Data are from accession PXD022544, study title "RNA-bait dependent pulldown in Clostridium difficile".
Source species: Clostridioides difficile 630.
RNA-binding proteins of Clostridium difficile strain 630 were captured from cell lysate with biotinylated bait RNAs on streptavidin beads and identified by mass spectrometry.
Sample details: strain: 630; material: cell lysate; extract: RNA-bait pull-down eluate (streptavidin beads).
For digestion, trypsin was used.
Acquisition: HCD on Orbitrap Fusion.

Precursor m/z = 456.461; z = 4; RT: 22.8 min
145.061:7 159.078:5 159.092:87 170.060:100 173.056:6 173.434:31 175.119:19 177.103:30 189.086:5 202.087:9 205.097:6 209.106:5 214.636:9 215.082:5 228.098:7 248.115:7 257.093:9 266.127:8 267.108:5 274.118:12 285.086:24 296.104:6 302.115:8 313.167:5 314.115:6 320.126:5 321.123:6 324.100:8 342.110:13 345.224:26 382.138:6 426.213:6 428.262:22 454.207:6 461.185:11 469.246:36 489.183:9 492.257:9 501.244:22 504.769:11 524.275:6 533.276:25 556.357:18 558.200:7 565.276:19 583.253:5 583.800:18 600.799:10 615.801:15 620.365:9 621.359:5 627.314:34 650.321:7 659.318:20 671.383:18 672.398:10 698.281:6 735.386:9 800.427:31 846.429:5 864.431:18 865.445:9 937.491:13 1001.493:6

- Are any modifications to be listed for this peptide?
  Yes - oxidation on M13.

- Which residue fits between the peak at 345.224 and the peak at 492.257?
  The two peaks differ by 147.033; this matches methionine (M) with oxidation, residue mass 147.035.

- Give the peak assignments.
  y1 +R at 175.119; y3 +GI at 345.224; y4 +M(+15.99) at 492.257; y5 +K at 620.365; y6 +D at 735.386; y7 +E at 864.431; y8 +H at 1001.493; y8(2+) at 501.244; y10(2+) +GA at 565.276; y11(2+) +T at 615.801; y12(2+) +S at 659.318; b2 +WD at 302.115; y4-CH4SO at 428.262; y5-CH4SO at 556.357; y6-CH4SO at 671.383; y7-CH4SO at 800.427; y7-H2O at 846.429; y8-CH4SO at 937.491; y8-CH4SO(2+) at 469.246; y10-CH4SO(2+) at 533.276; y11-CH4SO(2+) at 583.800; y12-CH4SO(2+) at 627.314; y12-H2O(2+) at 650.321; a2 at 274.118; internal-GAH at 266.127; internal-DGF at 320.126; internal-HED at 382.138; immonium W at 159.092

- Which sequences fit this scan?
  WDGFSTGAHEDKM(+15.99)GIR, secure, 99%

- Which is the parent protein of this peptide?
  Acyl-CoA dehydrogenase, short-chain specific (acdB, Q188I5), residues 188 to 203.

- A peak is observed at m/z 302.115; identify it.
  m/z 302.115, ion b2, the first 2 residues (WD), charge 1+.

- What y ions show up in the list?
  y1, y3, y4, y5, y6, y7, y8, y10, y11 and y12.